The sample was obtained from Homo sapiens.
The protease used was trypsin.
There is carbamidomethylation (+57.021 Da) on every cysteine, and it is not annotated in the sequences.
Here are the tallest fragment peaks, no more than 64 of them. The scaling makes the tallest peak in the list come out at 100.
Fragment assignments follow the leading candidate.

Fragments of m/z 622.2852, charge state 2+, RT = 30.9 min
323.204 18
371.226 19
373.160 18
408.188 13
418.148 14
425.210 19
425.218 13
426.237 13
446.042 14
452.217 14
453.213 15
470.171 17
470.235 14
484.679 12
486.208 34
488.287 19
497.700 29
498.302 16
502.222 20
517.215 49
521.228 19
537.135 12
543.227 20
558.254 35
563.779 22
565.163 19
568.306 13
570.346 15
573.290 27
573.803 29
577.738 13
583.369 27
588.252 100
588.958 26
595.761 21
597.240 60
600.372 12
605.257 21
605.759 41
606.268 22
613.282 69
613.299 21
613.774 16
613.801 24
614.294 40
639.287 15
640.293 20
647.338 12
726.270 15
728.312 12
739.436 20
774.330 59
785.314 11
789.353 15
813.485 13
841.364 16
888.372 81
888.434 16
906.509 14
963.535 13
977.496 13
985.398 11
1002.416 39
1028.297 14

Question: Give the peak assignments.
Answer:
y2	418.148
y3	517.215
y4	588.252
y5	774.330
y6	888.372
y7	1002.416
y8^2	558.254
b4	470.235
y7-NH3	985.398
b4-NH3	453.213
b5-NH3	639.287
parent-H3PO4^2	573.290
parent-H2O^2	613.282
parent-NH3^2	613.774
internal NNWA	486.208

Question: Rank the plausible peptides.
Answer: QLNNWAVY[+79.9663]R (confidence 99%)

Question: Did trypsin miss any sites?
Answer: Zero.

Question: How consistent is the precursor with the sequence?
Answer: m/z calculated: 622.2846. Resulting error: +0.9 ppm.

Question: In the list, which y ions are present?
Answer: y2, y3, y4, y5, y6, y7 and y8.

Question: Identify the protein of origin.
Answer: Structural maintenance of chromosomes flexible hinge domain-containing protein 1 (SMCHD1, A6NHR9), residues 193 to 201.